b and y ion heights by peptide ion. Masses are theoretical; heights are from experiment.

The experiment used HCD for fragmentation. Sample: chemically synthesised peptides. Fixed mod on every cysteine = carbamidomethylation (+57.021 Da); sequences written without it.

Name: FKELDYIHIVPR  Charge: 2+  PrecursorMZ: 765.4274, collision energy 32
175.119 / 60 y1; 272.172 / 55 y2; 276.171 / 45 b2; 371.240 / 56 y3; 405.213 / 31 b3; 484.324 / 27 y4; 518.297 / 17 b4; 621.383 / 61 y5; 627.846 / 17 y10 2+; 629.845 / 55 b10 2+
633.324 / 17 b5; 691.893 / 30 y11 2+; 734.467 / 49 y6; 897.531 / 49 y7; 909.472 / 24 b7; 1012.557 / 89 y8; 1046.531 / 23 b8; 1125.641 / 78 y9; 1159.615 / 21 b9; 1254.684 / 100 y10
1258.683 / 18 b10

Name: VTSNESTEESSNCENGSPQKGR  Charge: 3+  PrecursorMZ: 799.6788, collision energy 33
201.123 / 40 b2; 232.140 / 37 y2; 585.347 / 53 y5; 667.299 / 22 y12 2+; 710.815 / 33 y13 2+; 729.400 / 21 y7; 775.337 / 41 y14 2+; 839.858 / 39 y15 2+; 843.443 / 19 y8; 890.382 / 65 y16 2+
933.898 / 100 y17 2+; 972.486 / 17 y9; 998.419 / 33 y18 2+; 1055.441 / 16 y19 2+; 1098.957 / 72 y20 2+; 1149.480 / 24 y21 2+; 1333.591 / 19 y12; 1420.623 / 19 y13

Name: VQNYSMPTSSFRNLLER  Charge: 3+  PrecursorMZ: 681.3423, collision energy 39
175.119 / 100 y1; 228.134 / 36 b2; 304.162 / 7 y2; 342.177 / 9 b3; 417.246 / 5 y3; 611.831 / 7 y10 2+; 644.373 / 8 y5; 660.357 / 49 y11 2+; 725.877 / 14 y12 2+; 769.393 / 35 y13 2+
850.925 / 21 y14 2+; 907.946 / 45 y15 2+; 1034.574 / 5 y8; 1222.654 / 6 y10; 1319.707 / 5 y11

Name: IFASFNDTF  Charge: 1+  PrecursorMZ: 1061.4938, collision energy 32
166.086 / 7 y1; 261.160 / 100 b2; 267.134 / 9 y2; 332.197 / 52 b3; 419.229 / 30 b4; 496.204 / 7 y4; 643.272 / 9 y5; 680.340 / 6 b6; 795.367 / 8 b7; 801.341 / 7 y7

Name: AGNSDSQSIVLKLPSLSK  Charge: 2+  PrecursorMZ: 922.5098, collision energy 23
147.113 / 6 y1; 234.145 / 13 y2; 330.141 / 4 b4; 347.229 / 4 y3; 434.261 / 6 y4; 445.168 / 14 b5; 531.314 / 100 y5; 532.200 / 5 b6; 644.398 / 51 y6; 660.258 / 10 b7
700.430 / 36 y13 2+; 747.290 / 6 b8; 757.943 / 7 y14 2+; 772.493 / 27 y7; 801.459 / 17 y15 2+; 849.457 / 11 b17 2+; 858.481 / 24 y16 2+; 860.374 / 16 b9; 885.577 / 45 y8; 886.991 / 9 y17 2+
959.443 / 27 b10; 984.645 / 48 y9; 1072.527 / 23 b11; 1097.729 / 21 y10; 1184.761 / 43 y11; 1200.622 / 18 b12; 1312.820 / 9 y12; 1313.706 / 72 b13; 1399.852 / 13 y13; 1497.791 / 5 b15
1514.879 / 6 y14; 1610.875 / 12 b16

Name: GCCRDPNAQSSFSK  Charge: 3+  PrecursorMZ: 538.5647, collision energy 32
147.113 / 16 y1; 218.059 / 25 b2; 234.145 / 38 y2; 267.599 / 1 b4 2+; 325.113 / 16 b5 2+; 342.172 / 2 y6 2+; 373.639 / 10 b6 2+; 381.213 / 23 y3; 430.661 / 15 b7 2+; 466.179 / 31 b8 2+
468.245 / 27 y4; 483.238 / 13 y9 2+; 530.208 / 2 b9 2+; 534.191 / 10 b4; 555.277 / 100 y5; 618.802 / 10 y11 2+; 649.218 / 91 b5; 683.336 / 38 y6; 698.817 / 64 y12 2+; 754.373 / 49 y7
860.314 / 26 b7; 868.416 / 13 y8; 931.351 / 17 b8; 965.469 / 7 y9; 1059.409 / 1 b9